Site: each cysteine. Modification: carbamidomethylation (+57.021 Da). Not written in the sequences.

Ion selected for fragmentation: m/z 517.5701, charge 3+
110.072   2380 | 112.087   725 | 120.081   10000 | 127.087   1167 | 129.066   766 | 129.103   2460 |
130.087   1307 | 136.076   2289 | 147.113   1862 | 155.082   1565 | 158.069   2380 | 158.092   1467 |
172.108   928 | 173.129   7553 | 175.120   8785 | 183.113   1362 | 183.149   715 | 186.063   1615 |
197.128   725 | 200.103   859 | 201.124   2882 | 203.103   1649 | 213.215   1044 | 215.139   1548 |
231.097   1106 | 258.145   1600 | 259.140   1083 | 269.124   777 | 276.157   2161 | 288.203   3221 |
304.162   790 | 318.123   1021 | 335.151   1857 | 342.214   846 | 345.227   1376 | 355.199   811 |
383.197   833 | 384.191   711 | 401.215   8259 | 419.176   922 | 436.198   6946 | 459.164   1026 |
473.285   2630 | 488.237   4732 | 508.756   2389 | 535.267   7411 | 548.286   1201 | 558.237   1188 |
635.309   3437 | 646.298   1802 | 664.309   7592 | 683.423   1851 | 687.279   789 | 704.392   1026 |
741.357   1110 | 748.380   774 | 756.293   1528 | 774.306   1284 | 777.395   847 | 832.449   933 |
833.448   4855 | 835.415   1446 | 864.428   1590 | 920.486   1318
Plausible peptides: {"GPSGCVESLEVTCR": "secure"}
PTMs: only the fixed ones
Calculated monoisotopic mass: 1549.6865 Da
Intensity explained: 37%
Protein's organism: Homo sapiens
Identified fragments:
m/z 175.12: y1
m/z 335.15: y2
m/z 436.20: y3
m/z 535.27: y4
m/z 664.31: y5
m/z 777.40: y6
m/z 864.43: y7
m/z 155.08: b2
m/z 459.16: b5
m/z 558.24: b6
m/z 687.28: b7
m/z 774.31: b8
m/z 158.09: y1-17
m/z 318.12: y2-17
m/z 419.18: y3-17
m/z 646.30: y5-18
m/z 488.24: y8-18^2+
m/z 756.29: b8-18
m/z 127.09: a2
m/z 112.09: imm. R-17

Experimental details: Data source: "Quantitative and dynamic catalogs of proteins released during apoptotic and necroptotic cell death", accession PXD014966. The sample is from Homo sapiens. Experimental condition: time: 7 h; method: label-free. Cleavage enzyme: trypsin. Fragment ions were generated by HCD.